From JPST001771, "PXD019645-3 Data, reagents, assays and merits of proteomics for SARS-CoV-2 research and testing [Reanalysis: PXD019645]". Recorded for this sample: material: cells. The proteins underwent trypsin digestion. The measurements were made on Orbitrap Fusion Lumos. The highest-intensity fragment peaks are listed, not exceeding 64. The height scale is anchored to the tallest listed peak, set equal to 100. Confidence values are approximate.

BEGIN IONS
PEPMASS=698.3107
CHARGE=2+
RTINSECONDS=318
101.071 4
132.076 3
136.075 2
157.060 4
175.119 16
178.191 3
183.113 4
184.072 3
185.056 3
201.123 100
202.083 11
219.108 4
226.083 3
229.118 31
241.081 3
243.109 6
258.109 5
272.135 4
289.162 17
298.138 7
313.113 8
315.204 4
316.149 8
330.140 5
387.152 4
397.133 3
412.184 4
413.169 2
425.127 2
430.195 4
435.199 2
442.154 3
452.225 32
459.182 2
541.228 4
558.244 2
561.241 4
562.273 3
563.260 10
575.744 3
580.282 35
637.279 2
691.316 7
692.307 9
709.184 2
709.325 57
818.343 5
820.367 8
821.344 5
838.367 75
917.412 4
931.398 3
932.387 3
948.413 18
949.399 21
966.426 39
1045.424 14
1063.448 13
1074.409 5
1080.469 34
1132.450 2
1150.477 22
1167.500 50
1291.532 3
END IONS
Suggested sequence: DLSNQEEQYNR
Estimated confidence: 99%
Also possible: none close
Modifications: none
Elemental formula: C56H86N18O24
Precursor mass error: +0.4 ppm
Bond coverage: 9 of 10
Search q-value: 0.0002
Residues the ladder does not order: D1-L2
Fragment assignments:
  101.071 imm. Q
  136.075 imm. Y
  175.119 y(1)
  184.072 internal SN-H2O
  201.123 a(2)
  202.083 internal SN
  229.118 b(2)
  243.109 internal NQ
  258.109 internal QE
  272.135 y(2)-NH3
  289.162 y(2)
  298.138 b(3)-H2O
  316.149 b(3)
  330.140 internal SNQ
  387.152 internal QEE
  412.184 b(4)-H2O
  413.169 b(4)-NH3
  430.195 b(4)
  435.199 y(3)-NH3
  452.225 y(3)
  459.182 internal SNQE
  541.228 b(5)-NH3
  562.273 y(4)-H2O
  563.260 y(4)-NH3
  575.744 y(9)-NH3(2+)
  580.282 y(4)
  691.316 y(5)-H2O
  709.325 y(5)
  821.344 y(6)-NH3
  838.367 y(6)
  948.413 y(7)-H2O
  949.399 y(7)-NH3
  966.426 y(7)
  1063.448 y(8)-NH3
  1080.469 y(8)
  1150.477 y(9)-NH3
  1167.500 y(9)